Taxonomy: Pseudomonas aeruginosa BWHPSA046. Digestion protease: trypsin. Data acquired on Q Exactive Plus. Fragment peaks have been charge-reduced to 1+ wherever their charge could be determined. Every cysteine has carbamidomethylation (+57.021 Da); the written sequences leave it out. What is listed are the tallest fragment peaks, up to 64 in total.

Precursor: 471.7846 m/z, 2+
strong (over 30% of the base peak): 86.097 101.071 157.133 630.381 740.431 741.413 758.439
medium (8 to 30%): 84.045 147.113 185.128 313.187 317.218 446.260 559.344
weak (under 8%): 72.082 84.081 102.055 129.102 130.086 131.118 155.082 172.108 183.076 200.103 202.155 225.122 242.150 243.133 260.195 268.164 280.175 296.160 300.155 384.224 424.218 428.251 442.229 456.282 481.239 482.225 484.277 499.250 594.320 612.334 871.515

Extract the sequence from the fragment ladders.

Precursor neutral mass is 941.555 Da (m/z 471.7846, charge state 2+).

Start at 19.018 (water plus a proton) and follow the y series from the C-terminus:
y1 147.113: +128.095 = K
y2 260.195: +113.082 = L/I
y3 317.218: +57.023 = G
y4 446.260: +129.042 = E
y5 559.344: +113.084 = L/I
y6 630.381: +71.037 = A
y7 758.439: +128.058 = Q
y8 871.515: +113.076 = L/I
MH+ minus the last y ion: 71.05 = A

b ladder from the N-terminus, baseline proton = 1.007:
b2 185.128: +184.121 = a mass that would fit A + L/I
b3 313.187: +128.059 = Q
b4 384.224: +71.037 = A

The peptide comes out as ALQAIEGLK, calculated mass 941.555 Da. Note that the steps do not separate L from I.

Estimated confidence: 0.99
Assignments: y1 +K (147.113); y2 +L (260.195); y3 +G (317.218); y4 +E (446.260); y5 +I (559.344); y5 2+ (280.175); y6 +A (630.381); y7 +Q (758.439); y8 +L (871.515); b2 +AL (185.128); b3 +Q (313.187); b4 +A (384.224); y1-H2O (129.102); y1-NH3 (130.086); y4-H2O (428.251); y7-H2O (740.431); y7-NH3 (741.413); b3-NH3 (296.160); a2 (157.133); internal QA-CO (172.108); internal QA (200.103); internal IE-H2O (225.122); internal LQ (242.150); internal IE (243.133); internal IEG (300.155); internal QAIE (442.229); imm. E-H2O (84.045); imm. K-NH3 (84.081); imm. L/I (86.097); imm. Q (101.071); imm. E (102.055)